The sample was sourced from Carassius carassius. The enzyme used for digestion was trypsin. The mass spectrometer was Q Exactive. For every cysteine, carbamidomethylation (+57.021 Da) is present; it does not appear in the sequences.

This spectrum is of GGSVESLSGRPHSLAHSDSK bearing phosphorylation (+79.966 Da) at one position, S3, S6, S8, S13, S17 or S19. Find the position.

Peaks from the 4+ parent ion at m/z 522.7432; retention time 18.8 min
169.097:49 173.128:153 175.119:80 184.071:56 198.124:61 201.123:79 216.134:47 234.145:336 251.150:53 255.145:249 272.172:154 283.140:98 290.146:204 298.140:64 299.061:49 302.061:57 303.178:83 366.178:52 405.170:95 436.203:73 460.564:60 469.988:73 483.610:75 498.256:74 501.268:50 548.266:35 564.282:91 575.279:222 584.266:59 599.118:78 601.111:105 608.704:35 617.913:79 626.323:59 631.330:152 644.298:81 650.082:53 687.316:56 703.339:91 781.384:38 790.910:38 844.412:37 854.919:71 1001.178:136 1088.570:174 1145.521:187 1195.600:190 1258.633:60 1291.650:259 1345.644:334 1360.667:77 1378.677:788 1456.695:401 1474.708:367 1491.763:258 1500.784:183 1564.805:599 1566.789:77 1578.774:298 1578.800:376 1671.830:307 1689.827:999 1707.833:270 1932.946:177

The assignment to S3 agrees with y15+ at 1578.800 and y16+ at 1707.833, while the assignment to S6 does not. The ion evidence from y13+ at 1378.677, y15+ at 1578.800 and y16+ at 1707.833 matches a modified S3 and not a modification on S8. The observation of y13+ at 1378.677, y15+ at 1578.800 and y16+ at 1707.833 is consistent with S3 and inconsistent with S13. It sits on S3: GGS(ph)VESLSGRPHSLAHSDSK.

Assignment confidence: 90%
Other contenders: GGSVES(ph)LSGRPHSLAHSDSK 5%
Ions assigned under the best match:
1689.827	y16-H2O+
1378.677	y13+
1578.800	y15+
234.145	y2+
1707.833	y16+
1291.650	y12+
1491.763	y14+
1932.946	y19-H3PO4+
283.140	b4-H3PO4+
644.298	y6+
1360.667	y13-H2O+
436.203	y4+
184.071	b3-H3PO4+
216.134	y2-H2O+
781.384	y15-NH3++
844.412	y8+